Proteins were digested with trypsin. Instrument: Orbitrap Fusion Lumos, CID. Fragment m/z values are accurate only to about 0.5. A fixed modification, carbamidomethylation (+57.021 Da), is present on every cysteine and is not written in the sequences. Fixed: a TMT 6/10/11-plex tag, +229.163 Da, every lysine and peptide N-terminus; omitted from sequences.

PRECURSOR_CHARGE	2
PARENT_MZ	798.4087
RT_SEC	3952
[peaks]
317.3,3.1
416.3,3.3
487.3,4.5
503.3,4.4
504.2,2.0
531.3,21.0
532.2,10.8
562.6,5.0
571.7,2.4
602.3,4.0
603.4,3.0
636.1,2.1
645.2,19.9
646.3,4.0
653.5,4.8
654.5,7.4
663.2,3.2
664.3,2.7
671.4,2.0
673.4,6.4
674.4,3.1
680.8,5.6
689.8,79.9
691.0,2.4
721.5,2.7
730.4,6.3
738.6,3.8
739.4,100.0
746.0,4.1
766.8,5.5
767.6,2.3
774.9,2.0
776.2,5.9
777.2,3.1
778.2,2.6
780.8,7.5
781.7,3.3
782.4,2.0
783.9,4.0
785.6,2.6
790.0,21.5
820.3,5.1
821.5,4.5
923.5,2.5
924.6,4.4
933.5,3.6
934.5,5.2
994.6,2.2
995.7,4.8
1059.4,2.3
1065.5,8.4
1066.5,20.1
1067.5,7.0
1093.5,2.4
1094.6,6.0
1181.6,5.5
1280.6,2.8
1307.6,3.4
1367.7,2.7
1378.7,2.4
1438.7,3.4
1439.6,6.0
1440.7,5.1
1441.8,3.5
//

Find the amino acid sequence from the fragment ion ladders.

For precursor m/z 798.4087 and charge 2+: neutral mass 1594.803 Da.

Reading from the C-terminal end, the y series starts at water plus a proton (19.018):
y 663.2: +644.2 = a gap (residues unknown)
y 923.5: +260.3 = possibly E + M, or F + L/I, or L/I + M(+15.99), or P + Y (order not shown)
y 994.6: +71.1 = A
y 1065.5: +70.9 = A
Last y ion to whole peptide (MH+): 530.3 = possibly D + W, after taking off the terminal +229.16 (order not shown)

b series, N-terminal end first, starting from the mass of a proton (1.007):
b1 317.3: +316.3 = S with the terminal +229.16
b2 416.3: +99.0 = V
b3 531.3: +115.0 = D
b4 602.3: +71.0 = A
b5 673.4: +71.1 = A
b6 820.3: +146.9 = F
b7 933.5: +113.2 = L/I
b8 1093.5: +160.0 = C(+57.02)
Last b ion to whole peptide (MH+, less water): 484.3 = a gap (residues unknown)

Combined: SVDAAFLC{484.3}. These steps give only the mass of each gap. Each L may be isoleucine.

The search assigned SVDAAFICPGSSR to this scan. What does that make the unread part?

484.3: PGSSR, 484.239 by calculation
Calculated mass 1594.798 Da; observed 1594.803 Da.

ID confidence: confident, 99%
What each peak is: 317.3 = b1; 416.3 = b2; 531.3 = b3; 602.3 = b4; 645.2 = y6-18; 646.3 = y6-18 13C; 663.2 = y6; 673.4 = b5; 674.4 = b5 13C; 820.3 = b6; 923.5 = y8; 933.5 = b7; 994.6 = y9; 1065.5 = y10; 1093.5 = b8